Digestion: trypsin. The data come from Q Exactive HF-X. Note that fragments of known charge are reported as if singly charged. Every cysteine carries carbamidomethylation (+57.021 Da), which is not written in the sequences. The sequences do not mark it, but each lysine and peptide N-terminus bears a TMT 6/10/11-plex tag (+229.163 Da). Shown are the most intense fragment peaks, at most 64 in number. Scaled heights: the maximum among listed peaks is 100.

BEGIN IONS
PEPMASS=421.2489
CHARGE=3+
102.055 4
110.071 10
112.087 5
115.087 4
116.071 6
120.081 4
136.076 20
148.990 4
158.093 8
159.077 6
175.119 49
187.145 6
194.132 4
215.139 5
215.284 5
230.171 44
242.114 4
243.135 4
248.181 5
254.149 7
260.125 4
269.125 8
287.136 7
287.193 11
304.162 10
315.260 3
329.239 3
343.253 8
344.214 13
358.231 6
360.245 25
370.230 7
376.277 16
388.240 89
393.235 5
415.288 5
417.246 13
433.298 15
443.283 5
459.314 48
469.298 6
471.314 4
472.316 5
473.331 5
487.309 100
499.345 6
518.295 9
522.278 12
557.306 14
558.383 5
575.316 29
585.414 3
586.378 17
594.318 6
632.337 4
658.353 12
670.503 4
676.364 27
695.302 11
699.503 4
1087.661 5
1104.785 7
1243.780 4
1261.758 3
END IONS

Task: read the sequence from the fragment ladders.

For precursor m/z 421.2489 and charge 3+: neutral mass 1260.725 Da.

y series (read from the C-terminus; start 19.018, water plus a proton):
y1 175.119: +156.101 = R
y2 304.162: +129.043 = E
y3 417.246: +113.084 = L/I
y4 518.295: +101.049 = T
y5 575.316: +57.021 = G
y6 676.364: +101.048 = T
What remains between the final y ion and the whole peptide (MH+)? 585.37 = an unassigned stretch

We read the b series from the N-terminus, starting from a proton (1.007):
b1 287.193: +286.186 = G with the terminal +229.16
b2 388.240: +101.047 = T
b3 487.309: +99.069 = V
b4 586.378: +99.069 = V

The sequence assigned to this spectrum is GTVVTGTLER, and its computed mass is 1260.724 Da. The masses do not tell L from I, so that choice is not read from the ladders.

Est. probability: 99%
Ions assigned:
- immonium E, 102.055
- immonium R-NH3, 112.087
- y(1)-NH3, 158.093
- int. TG, 159.077
- y(1), 175.119
- int. TL-CO, 187.145
- int. TL, 215.139
- whole tag, 230.171
- int. TGT-H2O, 242.114
- int. LE, 243.135
- int. TGT, 260.125
- y(2)-NH3, 287.136
- b(1), 287.193
- y(2), 304.162
- a(2), 360.245
- b(2)-H2O, 370.230
- b(2), 388.240
- y(3), 417.246
- a(3), 459.314
- b(3)-H2O, 469.298
- b(3), 487.309
- y(4), 518.295
- y(5)-H2O, 557.306
- a(4), 558.383
- y(5), 575.316
- b(4), 586.378
- y(6)-H2O, 658.353
- y(6), 676.364